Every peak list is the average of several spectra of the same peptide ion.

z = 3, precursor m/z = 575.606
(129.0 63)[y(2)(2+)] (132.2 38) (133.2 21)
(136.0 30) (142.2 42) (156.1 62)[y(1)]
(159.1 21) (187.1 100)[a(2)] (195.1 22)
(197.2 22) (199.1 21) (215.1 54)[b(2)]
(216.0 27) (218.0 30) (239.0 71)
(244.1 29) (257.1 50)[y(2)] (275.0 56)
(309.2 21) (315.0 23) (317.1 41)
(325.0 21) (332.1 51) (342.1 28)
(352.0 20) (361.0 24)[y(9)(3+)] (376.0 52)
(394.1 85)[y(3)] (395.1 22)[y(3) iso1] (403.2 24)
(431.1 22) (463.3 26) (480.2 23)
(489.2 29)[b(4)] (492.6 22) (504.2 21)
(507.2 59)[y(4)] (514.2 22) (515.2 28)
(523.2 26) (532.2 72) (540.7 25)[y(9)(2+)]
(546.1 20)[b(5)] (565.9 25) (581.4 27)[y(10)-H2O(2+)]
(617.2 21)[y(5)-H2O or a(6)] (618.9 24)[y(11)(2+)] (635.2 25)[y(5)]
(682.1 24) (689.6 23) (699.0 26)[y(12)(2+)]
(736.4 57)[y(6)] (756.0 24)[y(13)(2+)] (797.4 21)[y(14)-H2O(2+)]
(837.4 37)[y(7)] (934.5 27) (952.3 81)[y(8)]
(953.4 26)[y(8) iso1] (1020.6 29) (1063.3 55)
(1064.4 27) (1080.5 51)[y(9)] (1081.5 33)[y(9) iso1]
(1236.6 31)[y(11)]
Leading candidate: ITNC[Carbamidomethyl]GVQDTTQIHTH
Match confidence: 0.99
Elemental formula: C70H113N23O26S | Calculated monoisotopic mass: 1723.7948 Da | Backbone bonds with an ion: 13 of 14

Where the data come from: The analysed material came from Zea mays. Frag. method: HCD. Fragments were measured at unit resolution, so match them within 0.5 m/z.